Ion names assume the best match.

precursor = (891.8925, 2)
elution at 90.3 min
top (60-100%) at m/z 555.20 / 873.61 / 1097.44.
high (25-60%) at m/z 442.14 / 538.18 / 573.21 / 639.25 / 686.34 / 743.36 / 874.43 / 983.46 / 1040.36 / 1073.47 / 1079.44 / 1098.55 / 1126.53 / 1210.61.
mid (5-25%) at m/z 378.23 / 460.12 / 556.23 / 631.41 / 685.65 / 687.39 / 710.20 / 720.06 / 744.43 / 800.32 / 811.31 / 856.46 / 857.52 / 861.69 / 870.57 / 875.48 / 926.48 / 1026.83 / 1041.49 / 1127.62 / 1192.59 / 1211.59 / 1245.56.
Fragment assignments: 378.23 y_3 | 538.18 y_4 | 639.25 y_5 | 710.20 y_6 | 811.31 y_7 | 926.48 y_8 | 983.46 y_9 | 1040.36 y_10 | 1097.44 y_11 | 1210.61 y_12 | 460.12 b_4 | 573.21 b_5 | 686.34 b_6 | 743.36 b_7 | 800.32 b_8 | 1073.47 b_11 | 1245.56 b_13 | 442.14 b_4-18 | 555.20 b_5-18 | 1126.53 b_12-18 | 556.23 b_5-18+i | 687.39 b_6+i | 1041.49 y_10+i | 1098.55 y_11+i | 1127.62 b_12-18+i | 1211.59 y_12+i
Candidates:
- (+27.99)-GC(+57.02)ITIIGGGDTATC(+57.02)C(+57.02)AK | strong
Modifications: formylation on the N-terminus, carbamidomethylation on C2, carbamidomethylation on C14 and carbamidomethylation on C15
Calculated mass: 1781.7746 Da
Error: -2.4 ppm
Bonds covered: 11 of 16
Source protein: Phosphoglycerate kinase 1 (PGK1, P00558)
Protein positions: 366-382
Taxon: Homo sapiens
Observed mass: 1781.770 Da
Residues whose order the peaks leave open: G1-T4, C15-K17

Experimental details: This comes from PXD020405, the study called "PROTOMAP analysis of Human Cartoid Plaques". Taxon: Homo sapiens. The sample: material: carotid atherosclerotic plaque tissue; clinical group: carotid atherosclerosis; method: SDS-PAGE in-gel tryptic digest, label-free LC-MS/MS; fraction: gel band 13. Cleaved with trypsin. Spectra were acquired by CID fragmentation. MS2 resolution: low (0.5 m/z tolerance).